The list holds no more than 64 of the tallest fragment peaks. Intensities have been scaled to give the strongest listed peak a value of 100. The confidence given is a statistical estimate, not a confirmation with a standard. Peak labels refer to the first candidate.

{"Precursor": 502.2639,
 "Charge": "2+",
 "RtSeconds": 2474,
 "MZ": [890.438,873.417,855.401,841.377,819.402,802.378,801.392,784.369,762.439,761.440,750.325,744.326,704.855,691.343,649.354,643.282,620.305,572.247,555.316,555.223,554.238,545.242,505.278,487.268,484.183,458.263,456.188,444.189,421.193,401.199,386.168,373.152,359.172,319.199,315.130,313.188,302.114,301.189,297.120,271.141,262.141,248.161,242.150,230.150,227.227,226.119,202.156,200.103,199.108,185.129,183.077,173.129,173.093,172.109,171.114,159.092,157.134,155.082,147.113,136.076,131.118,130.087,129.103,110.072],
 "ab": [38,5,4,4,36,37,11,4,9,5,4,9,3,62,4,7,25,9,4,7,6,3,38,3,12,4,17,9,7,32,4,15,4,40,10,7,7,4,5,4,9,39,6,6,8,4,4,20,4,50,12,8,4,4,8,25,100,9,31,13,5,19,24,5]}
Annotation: 147.113 y1+ +K; 248.161 y2+ +T; 319.199 y3+ +A; 505.278 y4+ +W; 620.305 y5+ +D; 691.343 y6+ +A; 819.402 y7+ +Q; 890.438 y8+ +A; 185.129 b2+ +LA; 313.188 b3+ +Q; 129.103 y1-H2O+; 130.087 y1-NH3+; 230.150 y2-H2O+; 301.189 y3-H2O+; 487.268 y4-H2O+; 801.392 y7-H2O+; 802.378 y7-NH3+; 401.199 y7-H2O++; 873.417 y8-NH3+; 157.134 a2+; 155.082 internal-AT-H2O; 172.109 internal-AQ-CO; 173.093 internal-AT; 200.103 internal-AQ; 271.141 internal-AQA; 302.114 internal-DW; 315.130 internal-QAD; 359.172 internal-WAT; 373.152 internal-ADW; 386.168 internal-AQAD; 444.189 internal-ADWA; 159.092 W immonium
Putative peptide: LAQADWATK (high)
PTMs: none; Elemental formula: C45H70N12O14; Monoisotopic mass: 1002.5134 Da; Bonds covered: 8 of 8; Residues whose order the peaks leave open: none

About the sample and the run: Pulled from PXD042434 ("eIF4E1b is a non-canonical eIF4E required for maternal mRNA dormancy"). The sample was taken from Danio rerio. Protease used: trypsin. Fragmentation method: HCD.